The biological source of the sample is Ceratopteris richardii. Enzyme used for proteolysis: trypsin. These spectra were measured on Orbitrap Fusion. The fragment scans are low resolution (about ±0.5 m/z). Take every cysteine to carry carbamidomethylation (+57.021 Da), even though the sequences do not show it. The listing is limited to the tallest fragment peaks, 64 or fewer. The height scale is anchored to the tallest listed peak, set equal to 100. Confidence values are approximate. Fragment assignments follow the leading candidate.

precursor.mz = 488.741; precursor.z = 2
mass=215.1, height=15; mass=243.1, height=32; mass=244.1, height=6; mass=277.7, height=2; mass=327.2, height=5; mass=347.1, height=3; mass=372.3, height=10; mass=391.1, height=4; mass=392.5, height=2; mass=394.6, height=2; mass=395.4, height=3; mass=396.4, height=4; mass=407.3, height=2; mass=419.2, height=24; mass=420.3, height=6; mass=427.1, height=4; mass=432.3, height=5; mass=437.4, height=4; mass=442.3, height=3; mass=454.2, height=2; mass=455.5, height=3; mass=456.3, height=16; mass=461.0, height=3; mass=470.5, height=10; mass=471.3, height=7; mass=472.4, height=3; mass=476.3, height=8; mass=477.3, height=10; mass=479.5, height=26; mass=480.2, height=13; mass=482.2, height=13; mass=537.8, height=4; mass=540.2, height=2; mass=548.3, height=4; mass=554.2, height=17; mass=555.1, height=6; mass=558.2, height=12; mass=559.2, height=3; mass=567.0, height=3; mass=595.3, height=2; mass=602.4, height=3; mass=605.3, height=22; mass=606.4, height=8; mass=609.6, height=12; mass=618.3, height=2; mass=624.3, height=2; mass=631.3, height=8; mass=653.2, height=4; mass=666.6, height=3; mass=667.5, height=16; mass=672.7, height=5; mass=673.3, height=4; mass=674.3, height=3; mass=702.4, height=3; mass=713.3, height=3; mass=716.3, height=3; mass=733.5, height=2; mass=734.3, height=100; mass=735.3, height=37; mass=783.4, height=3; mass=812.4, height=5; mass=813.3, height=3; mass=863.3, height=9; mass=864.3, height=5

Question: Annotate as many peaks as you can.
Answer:
ion	m/z
y3 +PFR	419.2
y4 +E	548.3
y5 +G	605.3
y6 +E	734.3
y7 +E	863.3
b2 +IE	243.1
b3 +E	372.3
b5 +GE	558.2
y6-H2O	716.3
b5-H2O	540.2
a2	215.1
precursor-H2O(2+)	479.5
y3 isotope	420.3
b5 isotope	559.2
y5 isotope	606.4
y6 isotope	735.3
y7 isotope	864.3

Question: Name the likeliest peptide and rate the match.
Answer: IEEGEPFR
Certainty: 99%

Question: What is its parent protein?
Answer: Phospholipase D (KP509_21G083200, A0A8T2SBY7), residues 557 to 564.

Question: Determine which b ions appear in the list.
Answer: b2, b3 and b5.

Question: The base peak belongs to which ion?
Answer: You are looking at y6 at m/z 734.3, which corresponds to the last 6 residues (EGEPFR), charge 1+.

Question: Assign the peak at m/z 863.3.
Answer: The ion at m/z 863.3 is y7, corresponding to the last 7 residues (EEGEPFR), charge 1+.